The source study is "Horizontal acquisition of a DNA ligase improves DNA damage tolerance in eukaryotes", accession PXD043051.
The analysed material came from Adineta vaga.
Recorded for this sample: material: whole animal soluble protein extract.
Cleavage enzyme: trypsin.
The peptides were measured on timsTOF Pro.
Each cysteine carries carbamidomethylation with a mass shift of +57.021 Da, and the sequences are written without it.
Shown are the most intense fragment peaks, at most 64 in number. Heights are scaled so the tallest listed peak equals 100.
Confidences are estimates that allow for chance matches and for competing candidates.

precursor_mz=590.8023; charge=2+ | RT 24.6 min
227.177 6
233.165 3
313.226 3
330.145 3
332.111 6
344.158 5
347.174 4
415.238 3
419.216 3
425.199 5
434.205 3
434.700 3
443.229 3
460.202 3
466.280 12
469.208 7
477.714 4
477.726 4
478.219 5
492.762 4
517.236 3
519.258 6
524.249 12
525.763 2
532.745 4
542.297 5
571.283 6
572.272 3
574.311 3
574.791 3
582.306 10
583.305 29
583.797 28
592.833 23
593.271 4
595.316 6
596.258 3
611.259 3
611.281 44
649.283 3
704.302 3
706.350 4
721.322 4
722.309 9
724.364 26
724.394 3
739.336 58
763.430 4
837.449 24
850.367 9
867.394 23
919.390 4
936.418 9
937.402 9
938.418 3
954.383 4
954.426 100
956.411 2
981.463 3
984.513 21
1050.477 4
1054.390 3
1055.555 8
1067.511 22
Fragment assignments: y4 (524.249) | y5 (611.281) | y6 (739.336) | y7 (867.394) | y7++ (434.205) | y8 (954.426) | y8++ (477.714) | y9 (1067.511) | b2 (227.177) | y5-H2O (593.271) | y6-H2O (721.322) | y6-NH3 (722.309) | y7-NH3 (850.367) | y7-H2O++ (425.199) | y8-H2O (936.418) | y8-NH3 (937.402) | y8-NH3++ (469.208) | y9-NH3 (1050.477) | int SQQ (344.158)
Matches:
1) ILSQQSSFDR | secure, 99%
Mods: none; Molecular formula: C50H81N15O18; Precursor error: +1.4 ppm; Explained intensity: 52%; Bond coverage: 6 of 9; Protein: Uncharacterized protein (EDS130_LOCUS32060, A0A815FT99); Protein positions: 51-60; Neutral mass: 1179.590 Da; Order not fixed by the main ion series: S7-R10